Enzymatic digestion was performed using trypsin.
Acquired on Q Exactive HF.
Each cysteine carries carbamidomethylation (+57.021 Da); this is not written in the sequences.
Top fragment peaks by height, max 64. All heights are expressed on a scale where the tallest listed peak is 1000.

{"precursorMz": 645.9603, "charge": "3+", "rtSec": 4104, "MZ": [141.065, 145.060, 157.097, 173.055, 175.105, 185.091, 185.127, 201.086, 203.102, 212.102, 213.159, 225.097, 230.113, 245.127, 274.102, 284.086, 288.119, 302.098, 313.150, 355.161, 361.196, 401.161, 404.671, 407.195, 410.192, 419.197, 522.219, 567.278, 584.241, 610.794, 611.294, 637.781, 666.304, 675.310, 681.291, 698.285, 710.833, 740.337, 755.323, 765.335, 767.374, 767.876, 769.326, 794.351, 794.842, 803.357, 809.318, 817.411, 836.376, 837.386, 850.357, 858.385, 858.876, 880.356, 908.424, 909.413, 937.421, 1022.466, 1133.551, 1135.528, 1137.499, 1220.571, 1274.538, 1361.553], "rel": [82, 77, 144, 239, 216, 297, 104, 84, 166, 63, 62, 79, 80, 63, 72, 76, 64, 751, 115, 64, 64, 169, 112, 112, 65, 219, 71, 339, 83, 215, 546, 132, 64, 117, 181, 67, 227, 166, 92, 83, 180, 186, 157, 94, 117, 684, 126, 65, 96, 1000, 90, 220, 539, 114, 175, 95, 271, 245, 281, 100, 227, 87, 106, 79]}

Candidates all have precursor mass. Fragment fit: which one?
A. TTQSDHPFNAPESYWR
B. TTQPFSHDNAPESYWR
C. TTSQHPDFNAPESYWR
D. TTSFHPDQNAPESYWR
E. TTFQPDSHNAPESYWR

B
In terms of matched b and y ions, the counts are 9 for A, 13 for B, 8 for C, 8 for D and 9 for E.

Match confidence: confident, 99%
What each peak is: y2 at 361.196; y4 at 611.294; y5 at 740.337; y6 at 837.386; y6++ at 419.197; y7 at 908.424; y8 at 1022.466; y9 at 1137.499; y10 at 1274.538; y10++ at 637.781; y11++ at 681.291; y13++ at 803.357; b2 at 203.102; y6-H2O++ at 410.192; y13-H2O++ at 794.351; y13-NH3++ at 794.842; y14-H2O++ at 858.385; y14-NH3++ at 858.876; b2-H2O at 185.091; b3-H2O at 313.150; b13-NH3++ at 698.285; a2 at 175.105; internal TQ-H2O at 212.102; internal SH at 225.097; internal TQ at 230.113; internal PF at 245.127; internal PFSHD at 584.241
Likely interfering peptide: DGEVLAESPVTAKDDMEK, charge 3, m/z 645.31; its peaks: b2 at 173.055; b3 at 302.098; y3 at 407.195; y4 at 522.219; y7 at 836.376; y8 at 937.421; y10 at 1133.551